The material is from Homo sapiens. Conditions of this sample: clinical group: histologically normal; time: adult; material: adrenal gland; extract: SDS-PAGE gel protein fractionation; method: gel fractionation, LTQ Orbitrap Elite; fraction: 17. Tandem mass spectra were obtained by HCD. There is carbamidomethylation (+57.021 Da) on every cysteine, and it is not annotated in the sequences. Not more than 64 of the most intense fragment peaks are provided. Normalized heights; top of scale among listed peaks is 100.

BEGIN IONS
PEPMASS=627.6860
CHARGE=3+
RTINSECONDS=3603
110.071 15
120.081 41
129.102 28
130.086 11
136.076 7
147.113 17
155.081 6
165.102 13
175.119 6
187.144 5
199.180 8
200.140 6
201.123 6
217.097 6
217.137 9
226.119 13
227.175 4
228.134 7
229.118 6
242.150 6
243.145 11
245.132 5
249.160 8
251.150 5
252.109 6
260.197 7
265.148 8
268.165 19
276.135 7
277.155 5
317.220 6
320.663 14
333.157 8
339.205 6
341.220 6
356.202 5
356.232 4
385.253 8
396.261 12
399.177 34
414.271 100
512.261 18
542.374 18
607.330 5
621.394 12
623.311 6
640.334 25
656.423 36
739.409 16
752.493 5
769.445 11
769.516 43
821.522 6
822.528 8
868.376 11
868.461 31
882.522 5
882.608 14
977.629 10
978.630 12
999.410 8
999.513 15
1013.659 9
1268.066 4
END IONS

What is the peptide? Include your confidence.
#1 FNHLQVEMILNKPGLK | very high, 99%

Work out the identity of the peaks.
| m/z | ion |
|---|---|
| 414.271 | y(4) |
| 120.081 | immonium F |
| 399.177 | b(3) |
| 129.102 | y(1)-H2O |
| 268.165 | int. PGL |
| 512.261 | b(4) |
| 147.113 | y(1) |
| 110.071 | immonium H |
| 320.663 | b(5) 2+ |
| 396.261 | y(4)-H2O |
| 130.086 | y(1)-NH3 |
| 385.253 | y(7) 2+ |
| 260.197 | y(2) |
| 341.220 | int. LQV |
| 317.220 | y(3) |
| 356.232 | int. LNK |